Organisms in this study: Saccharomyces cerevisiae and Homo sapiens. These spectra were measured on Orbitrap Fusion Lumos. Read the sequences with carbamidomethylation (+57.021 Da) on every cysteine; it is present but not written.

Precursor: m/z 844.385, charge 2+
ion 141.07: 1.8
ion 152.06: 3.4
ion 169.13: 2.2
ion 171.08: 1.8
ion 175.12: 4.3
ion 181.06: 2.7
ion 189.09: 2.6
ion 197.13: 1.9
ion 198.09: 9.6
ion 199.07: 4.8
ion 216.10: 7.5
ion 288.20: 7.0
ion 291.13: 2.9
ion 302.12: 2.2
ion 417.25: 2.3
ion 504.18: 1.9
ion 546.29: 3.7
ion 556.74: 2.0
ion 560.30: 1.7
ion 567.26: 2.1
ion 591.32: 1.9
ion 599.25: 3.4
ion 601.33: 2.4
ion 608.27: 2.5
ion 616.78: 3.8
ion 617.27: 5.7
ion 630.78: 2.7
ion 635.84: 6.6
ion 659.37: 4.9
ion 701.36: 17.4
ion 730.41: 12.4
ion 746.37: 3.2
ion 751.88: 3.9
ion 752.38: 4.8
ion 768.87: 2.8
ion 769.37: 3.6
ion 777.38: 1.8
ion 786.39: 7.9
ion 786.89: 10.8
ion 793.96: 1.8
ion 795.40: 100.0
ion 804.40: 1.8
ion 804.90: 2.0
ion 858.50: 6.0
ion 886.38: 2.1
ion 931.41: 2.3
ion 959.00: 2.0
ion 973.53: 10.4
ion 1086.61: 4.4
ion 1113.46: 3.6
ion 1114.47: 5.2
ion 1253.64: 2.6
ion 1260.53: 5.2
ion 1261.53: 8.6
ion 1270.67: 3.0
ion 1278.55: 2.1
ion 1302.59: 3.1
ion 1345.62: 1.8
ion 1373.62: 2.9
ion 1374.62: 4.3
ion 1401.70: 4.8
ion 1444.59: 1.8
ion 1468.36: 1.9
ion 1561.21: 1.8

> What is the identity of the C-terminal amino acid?
The residue is arginine (R).

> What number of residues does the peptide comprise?
The peptide is 14 residues long.

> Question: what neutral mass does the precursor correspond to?
1686.755 Da, which is the difference m/z − 1.00728 multiplied by 2.

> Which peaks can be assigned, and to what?
ion	m/z
b2-H2O	171.08
y1	175.12
b2	189.09
y2	288.20
b3-H2O	302.12
y3	417.25
b5-H3PO4	504.18
y4	546.29
y11-H3PO4++	635.84
y5	659.37
y12-H3PO4++	701.36
y6	730.41
y13-H3PO4++	751.88
y13-H3PO4++ isotope	752.38
prec-H3PO4++	795.40
y7	858.50
b9-H3PO4	931.41
y8	973.53
y9	1086.61
y11-H3PO4	1270.67
b12-H3PO4	1302.59
y12-H3PO4	1401.70

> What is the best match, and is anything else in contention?
STMS[+79.9663]DIDKALEELR
Match confidence: very high
Runners-up: none

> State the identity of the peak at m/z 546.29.
That peak, m/z 546.29, is y4: the last 4 residues (EELR), charge 1+.

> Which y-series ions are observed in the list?
y1, y2, y3, y4, y5, y6, y7, y8 and y9.